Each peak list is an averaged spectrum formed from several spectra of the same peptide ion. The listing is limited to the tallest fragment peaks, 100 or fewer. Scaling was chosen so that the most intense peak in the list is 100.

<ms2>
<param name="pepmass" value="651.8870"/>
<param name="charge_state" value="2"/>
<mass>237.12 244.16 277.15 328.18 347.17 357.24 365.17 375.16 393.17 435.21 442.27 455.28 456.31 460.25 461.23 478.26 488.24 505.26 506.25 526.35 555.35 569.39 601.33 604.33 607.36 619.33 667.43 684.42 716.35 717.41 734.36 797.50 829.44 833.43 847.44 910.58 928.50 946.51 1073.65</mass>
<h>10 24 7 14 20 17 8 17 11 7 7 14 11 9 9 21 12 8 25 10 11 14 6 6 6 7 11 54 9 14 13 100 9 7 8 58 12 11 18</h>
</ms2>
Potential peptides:
  AGTYLIDIVIPK (99%)
Modified residues: none | Theoretical neutral mass: 1301.7595 Da | Order taken from the database: A1-T3, P11-K12
Interpreted peaks: {"y7+": 797.50, "y8+": 910.58, "y6+": 684.42, "b5+": 506.25, "y2+": 244.16, "a5+": 478.26, "y9+": 1073.65, "b4-H2O+": 375.16, "y3+": 357.24, "internal LIDI": 455.28, "internal DIV": 328.18, "y5+": 569.39, "b7+": 734.36, "b5-H2O+": 488.24, "b9-H2O+": 928.50, "y4+": 456.31, "b4+": 393.17, "b9+": 946.51, "b7-H2O+": 716.35, "b8-H2O+": 829.44, "a4+": 365.17, "b8+": 847.44, "internal YLID": 505.26, "b6+": 619.33, "internal YL": 277.15, "internal GTYL": 435.21, "b6-H2O+": 601.33, "y11-H2O++": 607.36}

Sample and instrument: Sample origin: Zea mays. Fragmentation technique: CID.